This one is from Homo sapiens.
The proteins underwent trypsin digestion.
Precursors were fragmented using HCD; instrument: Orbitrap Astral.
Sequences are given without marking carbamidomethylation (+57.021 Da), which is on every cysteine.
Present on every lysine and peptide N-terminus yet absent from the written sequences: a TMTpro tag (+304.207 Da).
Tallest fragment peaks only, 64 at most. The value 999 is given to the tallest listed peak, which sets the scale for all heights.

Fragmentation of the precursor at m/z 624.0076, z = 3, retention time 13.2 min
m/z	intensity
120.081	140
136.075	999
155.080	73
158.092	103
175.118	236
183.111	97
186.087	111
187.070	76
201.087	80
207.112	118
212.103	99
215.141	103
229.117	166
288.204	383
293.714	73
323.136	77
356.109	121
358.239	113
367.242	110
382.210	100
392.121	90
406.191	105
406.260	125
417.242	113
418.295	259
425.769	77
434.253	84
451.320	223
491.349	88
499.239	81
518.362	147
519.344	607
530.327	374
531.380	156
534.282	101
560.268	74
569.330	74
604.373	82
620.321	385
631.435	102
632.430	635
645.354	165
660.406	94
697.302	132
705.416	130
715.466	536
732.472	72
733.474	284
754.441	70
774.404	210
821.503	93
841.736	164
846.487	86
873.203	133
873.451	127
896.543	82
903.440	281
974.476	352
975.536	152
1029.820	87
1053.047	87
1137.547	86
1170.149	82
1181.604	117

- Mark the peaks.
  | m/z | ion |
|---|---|
| 175.118 | y1 +R |
| 288.204 | y2 +L |
| 417.242 | y3 +E |
| 530.327 | y4 +L |
| 645.354 | y5 +D |
| 774.404 | y6 +E |
| 903.440 | y7 +E |
| 974.476 | y8 +A |
| 1137.547 | y9 +Y |
| 406.260 | b1 +T |
| 519.344 | b2 +I |
| 632.430 | b3 +L |
| 733.474 | b4 +T |
| 896.543 | b5 +Y |
| 158.092 | y1-NH3 |
| 560.268 | y9-H2O^2 |
| 715.466 | b4-H2O |
| 491.349 | a2 |
| 201.087 | int. AE |
| 229.117 | int. DL |
| 136.075 | imm Y |

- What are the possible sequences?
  {"TILTYAEEDLELR": "firm"}

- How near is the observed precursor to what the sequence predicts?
  Against the calculated m/z of 624.0091, the error is -2.5 ppm.

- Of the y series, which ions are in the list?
  y1, y2, y3, y4, y5, y6, y7, y8 and y9.

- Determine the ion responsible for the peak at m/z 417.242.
  mz=417.242; ion=y3; description=the last 3 residues (ELR), charge 1+

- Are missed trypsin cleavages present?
  No site was missed.